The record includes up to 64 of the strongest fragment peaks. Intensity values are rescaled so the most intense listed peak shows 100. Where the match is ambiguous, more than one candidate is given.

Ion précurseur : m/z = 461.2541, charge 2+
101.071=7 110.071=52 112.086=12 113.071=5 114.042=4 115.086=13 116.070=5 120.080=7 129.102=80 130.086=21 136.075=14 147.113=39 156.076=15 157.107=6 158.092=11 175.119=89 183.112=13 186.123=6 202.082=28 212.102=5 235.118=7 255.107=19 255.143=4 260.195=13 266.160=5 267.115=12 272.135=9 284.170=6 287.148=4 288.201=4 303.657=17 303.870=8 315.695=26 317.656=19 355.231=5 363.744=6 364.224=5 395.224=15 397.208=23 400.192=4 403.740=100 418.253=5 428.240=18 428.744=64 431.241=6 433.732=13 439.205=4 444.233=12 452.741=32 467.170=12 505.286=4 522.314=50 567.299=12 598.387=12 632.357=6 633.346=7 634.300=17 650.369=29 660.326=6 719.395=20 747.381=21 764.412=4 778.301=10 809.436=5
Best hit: DRQPHLR
Estimated probability: 99%
Alternative assignments: none found
Modifications: none
Chemical formula: C38H64N16O11
Intensity explained: 48%
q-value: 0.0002
Observed mass: 920.494 Da
Residues whose order the peaks leave open: P4-H5
Fragment annotation: 101.071 imm(Q), 110.071 imm(H), 112.086 imm(R-NH3), 157.107 y1-H2O+, 158.092 y1-NH3+, 175.119 y1+, 235.118 internal PH, 255.107 b2-NH3+, 272.135 b2+, 288.201 y2+, 317.656 b5++, 395.224 y6-NH3++, 400.192 b3+, 403.740 y6++, 452.741 precursor-NH3++, 505.286 y4-NH3+, 522.314 y4+, 633.346 y5-NH3+, 634.300 b5+, 650.369 y5+, 719.395 a6+, 747.381 b6+

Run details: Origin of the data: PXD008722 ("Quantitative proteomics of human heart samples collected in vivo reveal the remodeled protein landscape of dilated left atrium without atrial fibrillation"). Sample organism: Homo sapiens. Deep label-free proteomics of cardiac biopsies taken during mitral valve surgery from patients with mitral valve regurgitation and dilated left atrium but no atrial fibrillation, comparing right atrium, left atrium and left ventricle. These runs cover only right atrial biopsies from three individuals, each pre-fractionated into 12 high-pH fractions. Sample conditions: material: right atrium biopsy; clinical group: mitral valve regurgitation; fraction: 11. The protease here was trypsin. For these measurements the instrument was Q Exactive and fragmentation was done by HCD.